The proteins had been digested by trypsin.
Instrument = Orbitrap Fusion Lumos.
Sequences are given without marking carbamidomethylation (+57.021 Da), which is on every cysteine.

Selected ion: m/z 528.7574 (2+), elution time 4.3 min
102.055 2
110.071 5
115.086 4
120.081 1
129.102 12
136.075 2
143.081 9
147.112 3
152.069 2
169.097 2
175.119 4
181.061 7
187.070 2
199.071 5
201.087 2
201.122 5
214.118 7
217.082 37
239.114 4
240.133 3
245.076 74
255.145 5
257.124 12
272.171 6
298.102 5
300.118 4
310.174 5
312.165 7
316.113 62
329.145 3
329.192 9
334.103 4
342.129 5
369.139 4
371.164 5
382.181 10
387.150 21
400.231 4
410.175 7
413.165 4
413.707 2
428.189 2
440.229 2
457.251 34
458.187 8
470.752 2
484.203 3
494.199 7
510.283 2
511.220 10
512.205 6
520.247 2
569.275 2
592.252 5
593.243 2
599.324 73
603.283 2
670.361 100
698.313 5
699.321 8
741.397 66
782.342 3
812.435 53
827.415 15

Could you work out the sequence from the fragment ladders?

For the precursor at m/z 528.7574 in charge state 2+, the neutral mass is 1055.500 Da.

y fragments, read from the C-terminus, starting with one water and one proton (19.018):
y1 175.119: +156.101 = R
y2 272.171: +97.052 = P
y3 329.192: +57.021 = G
y4 400.231: +71.039 = A
y5 457.251: +57.020 = G
y7 599.324: +142.073 = perhaps A + A
y8 670.361: +71.037 = A
y9 741.397: +71.036 = A
y10 812.435: +71.038 = A
From the last y ion to the intact peptide (MH+): 244.07 = a gap consistent with D + E, or M(+15.99) + P

Reading from the N-terminal end, the b series starts at a proton (1.007):
b2 245.076: +244.069 = a gap consistent with D + E, or M(+15.99) + P
b3 316.113: +71.037 = A
b4 387.150: +71.037 = A
b5 458.187: +71.037 = A

What the steps support is {244.069}AAA{142.073}GAGPR; they leave the rest open.

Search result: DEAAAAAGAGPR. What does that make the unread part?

244.069: DE, 244.070 by calculation
142.073: AA, 142.074 by calculation
Whole peptide: calculated 1055.500 Da, measured 1055.500.

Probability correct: 99%
Fragment ions: y1+ +R = 175.119; y2+ +P = 272.171; y3+ +G = 329.192; y4+ +A = 400.231; y5+ +G = 457.251; y7+ +AA = 599.324; y8+ +A = 670.361; y9+ +A = 741.397; y10+ +A = 812.435; b2+ +DE = 245.076; b3+ +A = 316.113; b4+ +A = 387.150; b5+ +A = 458.187; y2-NH3+ = 255.145; y3-NH3+ = 312.165; y5-NH3+ = 440.229; b3-H2O+ = 298.102; b4-H2O+ = 369.139; a2+ = 217.082; p-NH3++ = 520.247; int. AA-CO = 115.086; int. AA = 143.081; int. EA = 201.087; int. AAA = 214.118; int. AGAG = 257.124; immonium E = 102.055